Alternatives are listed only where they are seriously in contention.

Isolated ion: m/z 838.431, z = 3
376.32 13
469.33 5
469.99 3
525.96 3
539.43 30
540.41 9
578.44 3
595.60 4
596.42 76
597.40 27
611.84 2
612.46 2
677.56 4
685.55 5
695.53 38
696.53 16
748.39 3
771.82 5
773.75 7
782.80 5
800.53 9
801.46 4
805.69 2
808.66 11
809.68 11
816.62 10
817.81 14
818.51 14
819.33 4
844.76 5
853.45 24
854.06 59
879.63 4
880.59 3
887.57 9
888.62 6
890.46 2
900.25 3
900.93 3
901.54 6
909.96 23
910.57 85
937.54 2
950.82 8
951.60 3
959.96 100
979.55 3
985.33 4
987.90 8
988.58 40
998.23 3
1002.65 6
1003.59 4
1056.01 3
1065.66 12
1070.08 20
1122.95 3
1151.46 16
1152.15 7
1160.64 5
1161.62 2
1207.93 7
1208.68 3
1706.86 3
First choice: (tmt)-IDNLMADGTC(cam)QDAAIVGYK(tmt)
Estimated probability: 0.99
Mods: a TMT 6/10/11-plex tag on the N-terminus, carbamidomethylation on C10 and a TMT 6/10/11-plex tag on K19; Theoretical neutral mass: 2512.2707 Da; Explained intensity: 52%; Bond coverage: 12 of 18; Protein's organism: Homo sapiens; Specificity: one end was not made by the enzyme; Residues whose order the peaks leave open: I1-L4, G8-T9, C10-Q11, D12-A13
Identified fragments:
b16++: 959.96
y3+: 596.42
y4+: 695.53
y2+: 539.43
b14++: 853.45
b15++: 909.96
y4+ iso1: 696.53
b13++: 817.81
y1+: 376.32
y8+: 1065.66
y5+: 808.66
b5+: 816.62
y2+ iso1: 540.41
b6+: 887.57
b16-H2O++ or y7+: 950.82
b7+: 1002.65
b6+ iso1: 888.62
b4+: 685.55
b9+: 1160.64
y6+: 879.63
b7+ iso1: 1003.59
y6+ iso1: 880.59
y3-H2O+: 578.44
b9+ iso1: 1161.62

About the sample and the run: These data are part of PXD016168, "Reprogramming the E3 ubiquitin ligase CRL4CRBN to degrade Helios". Sample origin: Homo sapiens. Experimental condition: run type: fraction series; strain: Jurkat; material: cells; health: T-cell acute lymphoblastic leukemia cell line; time: 4 hours; tmt channels: vehicle (DMSO) x3, ALV1 1 µM, ALV2 1 µM; fraction: 20. Digestion protease: trypsin. Acquisition details: instrument Orbitrap Fusion Lumos, fragmentation CID. MS2 resolution: low (0.5 m/z tolerance).